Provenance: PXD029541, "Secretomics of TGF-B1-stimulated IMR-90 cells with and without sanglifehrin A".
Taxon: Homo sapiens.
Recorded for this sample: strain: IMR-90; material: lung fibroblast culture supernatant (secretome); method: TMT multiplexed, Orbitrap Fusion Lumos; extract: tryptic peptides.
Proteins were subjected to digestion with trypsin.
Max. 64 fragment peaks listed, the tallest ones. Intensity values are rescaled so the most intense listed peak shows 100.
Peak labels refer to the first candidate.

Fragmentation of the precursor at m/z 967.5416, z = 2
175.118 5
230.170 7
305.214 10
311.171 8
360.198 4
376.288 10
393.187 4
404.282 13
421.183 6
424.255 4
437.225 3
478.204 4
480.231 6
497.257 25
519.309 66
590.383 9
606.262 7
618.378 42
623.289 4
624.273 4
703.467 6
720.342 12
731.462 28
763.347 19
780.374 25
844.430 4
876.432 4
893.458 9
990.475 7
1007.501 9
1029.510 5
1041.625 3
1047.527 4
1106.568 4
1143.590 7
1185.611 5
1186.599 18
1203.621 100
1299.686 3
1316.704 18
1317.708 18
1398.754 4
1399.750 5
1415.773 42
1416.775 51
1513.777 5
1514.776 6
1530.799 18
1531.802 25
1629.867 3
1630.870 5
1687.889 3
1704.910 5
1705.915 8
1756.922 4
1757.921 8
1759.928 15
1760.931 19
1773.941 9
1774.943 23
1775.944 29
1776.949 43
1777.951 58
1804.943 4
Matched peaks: 175.118 y(1) +R, 360.198 y(3) +GQ, 497.257 y(4) +H, 780.374 y(7) +PGE, 893.458 y(8) +L, 1007.501 y(9) +N, 1106.568 y(10) +V, 1203.621 y(11) +P, 1316.704 y(12) +I, 1415.773 y(13) +V, 1530.799 y(14) +D, 404.282 b(1) +[+304.2071]-V, 519.309 b(2) +D, 618.378 b(3) +V, 731.462 b(4) +I, 1041.625 b(7) +PVN, 480.231 y(4)-NH3, 763.347 y(7)-NH3, 876.432 y(8)-NH3, 990.475 y(9)-NH3, 1185.611 y(11)-H2O, 1186.599 y(11)-NH3, 1299.686 y(12)-NH3, 1398.754 y(13)-NH3, 1513.777 y(14)-NH3, 376.288 a(1), 590.383 a(3), 703.467 a(4), 311.171 int PVN, 421.183 int PGEH, 424.255 int IPVN, 478.204 int PGEHG, 606.262 int PGEHGQ, 305.214 tag ion, 1317.708 y(12) isotope, 1399.750 y(13)-NH3 isotope, 1416.775 y(13) isotope, 1514.776 y(14)-NH3 isotope, 1531.802 y(14) isotope
Possible sequences:
  [+304.2071]-VDVIPVNLPGEHGQR (secure, 99%)
Theoretical neutral mass: 1933.0706 Da
Mass error: -1.0 ppm
Cleavages seen: 11 of 14
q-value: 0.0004
Protein match: Fibronectin (FN1, P02751)
Species: Homo sapiens
Observed mass: 1933.069 Da